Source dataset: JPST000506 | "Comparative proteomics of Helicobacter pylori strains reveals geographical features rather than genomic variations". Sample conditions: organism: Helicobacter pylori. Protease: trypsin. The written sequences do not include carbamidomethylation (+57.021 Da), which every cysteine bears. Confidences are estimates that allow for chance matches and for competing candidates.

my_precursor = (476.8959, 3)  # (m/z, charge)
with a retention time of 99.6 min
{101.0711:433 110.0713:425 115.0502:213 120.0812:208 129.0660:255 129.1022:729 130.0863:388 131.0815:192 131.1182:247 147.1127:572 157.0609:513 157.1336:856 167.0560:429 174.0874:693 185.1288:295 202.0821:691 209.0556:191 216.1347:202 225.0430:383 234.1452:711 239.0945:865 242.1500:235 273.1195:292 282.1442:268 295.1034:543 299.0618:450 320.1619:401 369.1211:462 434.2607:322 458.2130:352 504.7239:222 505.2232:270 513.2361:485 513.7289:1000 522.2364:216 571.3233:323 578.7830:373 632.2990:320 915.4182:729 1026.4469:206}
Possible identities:
#1 NSALQNDDHSISK (prob. 0.99)
Mods: none; Formula: C57H93N19O24; Calculated mass: 1427.6641 Da; Mass error: +1.2 ppm; Intensity explained: 62%; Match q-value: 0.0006; Order not fixed by the main ion series: N1-S2, N6-D8, S10-I11
Matched peaks: [(513.73, "y9-NH3²⁺"), (157.13, "int(AL-CO)"), (129.10, "y1-H2O"), (915.42, "y8"), (234.15, "y2"), (174.09, "a2"), (202.08, "b2"), (147.11, "y1"), (513.24, "y9-H2O²⁺"), (101.07, "immonium Q"), (110.07, "immonium H"), (130.09, "y1-NH3"), (578.78, "y10²⁺"), (458.21, "y8²⁺"), (571.32, "y5"), (434.26, "y4"), (185.13, "int(AL)"), (273.12, "b3"), (242.15, "int(LQ)"), (522.24, "y9²⁺"), (1026.45, "y9-NH3"), (216.13, "y2-H2O")]